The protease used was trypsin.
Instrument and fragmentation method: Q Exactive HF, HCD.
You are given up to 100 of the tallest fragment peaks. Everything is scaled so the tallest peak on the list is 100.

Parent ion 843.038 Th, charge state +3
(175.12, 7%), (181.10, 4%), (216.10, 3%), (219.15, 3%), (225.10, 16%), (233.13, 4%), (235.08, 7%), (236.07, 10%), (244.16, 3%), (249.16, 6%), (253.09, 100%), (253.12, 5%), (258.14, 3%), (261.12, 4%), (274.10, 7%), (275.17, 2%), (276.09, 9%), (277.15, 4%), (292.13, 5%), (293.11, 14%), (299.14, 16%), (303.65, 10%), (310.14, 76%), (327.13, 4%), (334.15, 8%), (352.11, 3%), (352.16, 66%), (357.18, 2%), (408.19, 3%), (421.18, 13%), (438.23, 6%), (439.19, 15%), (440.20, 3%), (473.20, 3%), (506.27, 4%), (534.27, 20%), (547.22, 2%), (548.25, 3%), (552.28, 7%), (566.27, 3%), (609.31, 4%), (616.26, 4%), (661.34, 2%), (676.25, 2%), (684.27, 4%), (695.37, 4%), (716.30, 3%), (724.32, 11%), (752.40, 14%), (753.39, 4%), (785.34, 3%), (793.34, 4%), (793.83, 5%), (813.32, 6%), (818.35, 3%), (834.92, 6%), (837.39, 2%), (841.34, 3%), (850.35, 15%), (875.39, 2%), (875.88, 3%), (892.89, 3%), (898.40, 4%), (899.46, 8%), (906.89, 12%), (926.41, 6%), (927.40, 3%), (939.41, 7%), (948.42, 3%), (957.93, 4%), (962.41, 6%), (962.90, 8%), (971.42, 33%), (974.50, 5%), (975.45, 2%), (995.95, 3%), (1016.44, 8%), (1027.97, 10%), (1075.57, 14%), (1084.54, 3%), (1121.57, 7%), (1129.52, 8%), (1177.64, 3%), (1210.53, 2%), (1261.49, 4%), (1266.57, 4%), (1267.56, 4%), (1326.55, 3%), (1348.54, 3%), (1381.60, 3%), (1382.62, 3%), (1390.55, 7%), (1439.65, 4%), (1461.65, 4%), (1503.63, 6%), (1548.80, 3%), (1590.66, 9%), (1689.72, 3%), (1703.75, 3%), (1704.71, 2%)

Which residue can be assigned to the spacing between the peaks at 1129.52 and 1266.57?
Subtraction gives 137.05, which matches the residue mass of histidine (H) (137.06).

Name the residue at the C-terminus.
Q, that is, glutamine.

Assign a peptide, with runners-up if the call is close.
DHVSLGDYEIHDGM[+15.9949]NLELYYQ
Match confidence: confident
Other possibilities: nothing close

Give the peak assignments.
310.14 → y2+
473.20 → y3+
253.09 → b2+
352.16 → b3+
439.19 → b4+
552.28 → b5+
609.31 → b6+
724.32 → b7+
1016.44 → b9+
1129.52 → b10+
1266.57 → b11+
1381.60 → b12+
793.34 → b14++
850.35 → b15++
906.89 → b16++
971.42 → b17++
1027.97 → b18++
292.13 → y2-H2O+
293.11 → y2-NH3+
235.08 → b2-H2O+
334.15 → b3-H2O+
421.18 → b4-H2O+
534.27 → b5-H2O+
841.34 → b15-H2O++
962.41 → b17-H2O++
962.90 → b17-NH3++
225.10 → a2+
249.16 → int. LY-CO
258.14 → int. SLG
277.15 → int. LY
299.14 → int. YY-CO
327.13 → int. YY
357.18 → int. NLE
793.83 → b14++ isotope